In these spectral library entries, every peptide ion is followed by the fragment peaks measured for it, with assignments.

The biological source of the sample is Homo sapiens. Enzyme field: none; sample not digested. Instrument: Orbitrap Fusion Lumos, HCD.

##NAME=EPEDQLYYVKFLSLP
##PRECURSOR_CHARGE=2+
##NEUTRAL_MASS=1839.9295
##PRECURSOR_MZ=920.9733
MZ	Int.	ion
116.070	71	y1
120.081	32	imm. F
129.102	38
136.076	18	imm. Y
153.102	3
168.069	9
173.128	11	int. LS-CO
178.254	9
178.264	10
181.097	10
197.164	7
199.107	7	a2
201.123	6	int. LS
209.092	25	b2-H2O
227.065	8	int. ED-H2O
227.102	6	b2
228.170	8	int. VK
229.154	18	y2
233.165	11	int. FL-CO
244.092	11	int. DQ
245.077	10	int. ED
261.159	8	int. FL
266.186	9
327.132	7	int. YY
330.181	10	int. FLS-H2O
337.114	8
338.134	23	b3-H2O
342.129	13	int. PED
348.191	8	int. FLS
355.124	15	int. EDQ-H2O
357.177	3	int. DQL
373.134	16	int. EDQ
389.254	6	int. KFL
407.155	9
410.305	5
425.166	3
426.300	3
440.217	7	int. LYY
443.265	7
452.177	6
453.161	36	b4-H2O
458.276	16
461.276	3	int. FLSL
470.188	38	int. PEDQ
476.286	15	int. KFLS
538.301	5	int. YVKF
551.249	3
555.276	5
561.376	6
563.209	11
571.359	21
575.352	7
581.220	81	b5-H2O
583.271	15	int. PEDQL
589.370	34
599.231	7	b5
631.272	6
648.297	3
649.283	11
666.310	7
667.295	3
676.294	9
677.277	7
684.319	9	a6
688.440	11
694.304	100	b6-H2O
704.433	8	y6
712.313	14	b6
720.403	5
738.416	8
746.336	10	int. PEDQLY
814.448	15
833.492	4
839.362	6
840.346	5
847.383	3	a7
851.502	17
857.367	50	b7-H2O
857.452	3
875.376	14	b7
882.511	3
883.472	3
901.485	12
909.397	6
911.415	3
927.539	5
974.445	3
986.574	5
996.560	7
1003.406	3
1008.474	5
1014.564	15
1020.429	25	b8-H2O
1038.439	15	b8
1119.500	15	b9-H2O
1137.510	24	b9
1154.540	8
1394.663	15	b11-H2O
1412.681	3	b11
1576.770	8
END
Estimated probability: 99%

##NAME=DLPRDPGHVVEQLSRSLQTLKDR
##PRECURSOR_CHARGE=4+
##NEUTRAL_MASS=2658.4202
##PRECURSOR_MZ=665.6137
MZ	Int.	ion
110.071	17	imm. H
120.081	13
129.102	26
130.065	3
136.076	11
143.117	3
175.119	15	y1
178.257	4
201.123	16	a2
230.149	3
292.140	9	int. PGH
299.219	8
391.209	5	int. PGHV
430.722	22
444.719	51	b8++
480.254	8
482.273	8	b4
484.528	3
484.779	3
494.254	26	b9++
503.308	3
543.787	8	b10++
591.339	3	y15+++
595.963	5
596.303	7
597.299	89	b5
602.341	6	y10++
608.307	7	b11++
608.583	6	y21++++
608.830	5	y21++++ M+1
628.849	3
632.372	3	y5
636.856	10	y22++++
637.026	15	y16+++
637.106	17	y22++++ M+1
637.358	28	y22++++ M+2
642.523	3
643.688	3
643.852	4
646.723	9
650.359	3
651.361	3
653.369	4
654.858	3
655.106	3
655.359	5
656.381	4
657.362	3
658.889	7	y11++
661.117	7
661.358	11	precursor-NH3++++
661.610	19	precursor-NH3++++ M+1
661.857	15	precursor-NH3++++ M+2
662.537	4
668.372	3
671.741	4
672.841	3
676.692	3	b18+++
682.380	6
682.713	9
687.369	4
688.384	76	y18+++
699.362	3
702.387	4
714.400	4	y12-NH3++
722.917	18	y12++
732.789	4
742.396	3
742.953	3
751.373	17	b7
755.797	3
761.441	4
771.828	3
772.023	4
772.425	4
778.433	3	y13-H2O++
778.931	4	y13-H2O++ M+1
779.432	7	y13-H2O++ M+2
785.790	4
787.438	44	y13++
799.024	3
805.435	5
808.444	3
810.438	3
811.111	18	y21+++
823.442	3
827.967	4	y14-H2O++
828.464	7	y14-NH3++
828.954	6
829.106	6	b22+++
829.452	9
829.776	6
836.971	100	y14++
864.469	3
878.496	4
886.506	40	y15++
888.429	11	b8
945.518	3
950.503	3	b17++
955.533	3
END
Estimated probability: 99%